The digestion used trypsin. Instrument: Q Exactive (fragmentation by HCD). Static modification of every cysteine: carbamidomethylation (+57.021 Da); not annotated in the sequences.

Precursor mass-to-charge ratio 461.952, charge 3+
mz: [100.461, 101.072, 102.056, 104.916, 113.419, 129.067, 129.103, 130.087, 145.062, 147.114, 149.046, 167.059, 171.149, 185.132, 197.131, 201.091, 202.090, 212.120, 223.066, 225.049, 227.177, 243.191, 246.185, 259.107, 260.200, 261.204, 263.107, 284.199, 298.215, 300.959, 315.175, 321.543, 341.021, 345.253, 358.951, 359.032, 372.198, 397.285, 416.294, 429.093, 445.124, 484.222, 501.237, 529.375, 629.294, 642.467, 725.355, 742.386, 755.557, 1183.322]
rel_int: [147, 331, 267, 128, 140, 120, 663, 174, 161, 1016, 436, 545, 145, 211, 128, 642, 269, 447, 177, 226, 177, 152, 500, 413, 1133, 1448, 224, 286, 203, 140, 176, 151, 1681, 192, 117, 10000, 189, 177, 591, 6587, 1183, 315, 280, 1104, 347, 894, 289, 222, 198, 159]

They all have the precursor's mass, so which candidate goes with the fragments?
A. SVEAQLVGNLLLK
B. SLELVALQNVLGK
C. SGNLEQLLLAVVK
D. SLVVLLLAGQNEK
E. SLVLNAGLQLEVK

C: SGNLEQLLLAVVK.

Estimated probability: 99%
Marked peaks: 101.072 is imm Q; 102.056 is imm E; 129.103 is y(1)-H2O; 130.087 is y(1)-NH3; 145.062 is b(2); 147.114 is y(1); 246.185 is y(2); 259.107 is b(3); 345.253 is y(3); 372.198 is b(4); 416.294 is y(4); 501.237 is b(5); 529.375 is y(5); 629.294 is b(6); 642.467 is y(6); 725.355 is b(7)-NH3; 742.386 is b(7); 755.557 is y(7)